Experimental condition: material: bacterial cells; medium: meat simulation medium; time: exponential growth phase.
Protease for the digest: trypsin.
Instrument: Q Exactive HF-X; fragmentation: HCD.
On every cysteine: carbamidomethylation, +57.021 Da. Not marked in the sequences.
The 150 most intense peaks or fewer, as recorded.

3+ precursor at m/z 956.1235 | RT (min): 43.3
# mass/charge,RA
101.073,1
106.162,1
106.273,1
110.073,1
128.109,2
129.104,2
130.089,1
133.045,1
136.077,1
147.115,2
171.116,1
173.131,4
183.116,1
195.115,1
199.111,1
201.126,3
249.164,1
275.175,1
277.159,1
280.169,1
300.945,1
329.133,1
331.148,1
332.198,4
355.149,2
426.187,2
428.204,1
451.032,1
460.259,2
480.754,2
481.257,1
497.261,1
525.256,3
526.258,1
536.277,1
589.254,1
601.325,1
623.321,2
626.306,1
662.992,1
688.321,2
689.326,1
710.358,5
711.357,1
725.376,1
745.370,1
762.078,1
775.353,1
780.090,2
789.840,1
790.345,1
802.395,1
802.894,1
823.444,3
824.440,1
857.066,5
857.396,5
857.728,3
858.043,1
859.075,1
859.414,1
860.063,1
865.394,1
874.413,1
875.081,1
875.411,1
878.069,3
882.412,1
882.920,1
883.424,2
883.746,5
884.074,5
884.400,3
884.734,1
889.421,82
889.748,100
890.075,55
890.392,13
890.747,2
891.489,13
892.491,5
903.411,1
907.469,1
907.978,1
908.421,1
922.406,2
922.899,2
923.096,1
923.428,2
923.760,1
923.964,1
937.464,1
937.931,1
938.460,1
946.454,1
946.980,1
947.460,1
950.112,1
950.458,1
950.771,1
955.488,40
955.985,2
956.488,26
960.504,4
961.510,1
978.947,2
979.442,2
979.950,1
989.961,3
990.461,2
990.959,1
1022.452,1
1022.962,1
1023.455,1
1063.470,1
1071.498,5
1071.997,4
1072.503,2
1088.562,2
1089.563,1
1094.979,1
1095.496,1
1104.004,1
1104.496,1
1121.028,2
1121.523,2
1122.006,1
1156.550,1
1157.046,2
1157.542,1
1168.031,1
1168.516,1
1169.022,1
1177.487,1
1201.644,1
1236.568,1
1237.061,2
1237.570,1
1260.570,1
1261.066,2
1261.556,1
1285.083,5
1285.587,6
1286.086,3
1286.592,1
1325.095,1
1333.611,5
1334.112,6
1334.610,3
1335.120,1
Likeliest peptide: VTPPCAVYSQCGGCQLQHLSYQGQK
Estimated probability: 99%
Bond coverage: 22 of 24 | Precursor neutral mass: 2865.349 Da
Peaks accounted for:
889.748 y23+++ isotope
889.421 y23+++
890.075 y23+++ 2nd isotope
1334.112 y23++ isotope
1285.587 y22++ isotope
1285.083 y22++
1333.611 y23++
857.396 y22+++ isotope
1071.498 y18++
857.066 y22+++
710.358 y6
173.131 a2
1071.997 y18++ isotope
960.504 y8
332.198 y3
1334.610 y23++ 2nd isotope
201.126 b2
1286.086 y22++ 2nd isotope
525.256 internal PPCAV
989.961 y17++
823.444 y7
857.728 y22+++ 2nd isotope
688.321 internal PPCAVY
147.115 y1
1088.562 y9
129.104 y1-H2O
480.754 y8++
1157.046 y20++ isotope
1121.523 y19++ isotope
990.461 y17++ isotope
1072.503 y18++ 2nd isotope
1121.028 y19++
426.187 internal PPCA
460.259 y4
1237.061 y21++ isotope
355.149 internal PPC
623.321 y5
883.424 y15++ 2nd isotope
1156.550 y20++
1236.568 y21++
1022.452 b18++
961.510 y8 isotope
950.458 precursor-NH3+++
1201.644 y10
882.920 y15++ isotope
882.412 y15++
711.357 y6 isotope
280.169 b3-H2O
1089.563 y9 isotope
1022.962 b18++ isotope
428.204 internal PCAV
802.395 y14++
101.073 imm. Q
946.454 y16++
1157.542 y20++ 2nd isotope
1335.120 y23++ 3rd isotope
130.089 y1-NH3
136.077 imm. Y
133.045 imm. C(cam)
824.440 y7 isotope
1237.570 y21++ 2nd isotope
183.116 b2-H2O
937.931 y16-NH3++
329.133 internal PCA
601.325 y10++
1286.592 y22++ 3rd isotope
923.096 y24+++
725.376 b7
990.959 y17++ 2nd isotope
626.306 b6
536.277 y9-NH3++
950.112 precursor-H2O+++
526.258 internal PPCAV isotope
1023.455 b18++ 2nd isotope
481.257 y8++ isotope
331.148 internal CAV
802.894 y14++ isotope
275.175 y2
745.370 y12++
689.326 internal PPCAVY isotope
110.073 imm. H
1325.095 y23-NH3++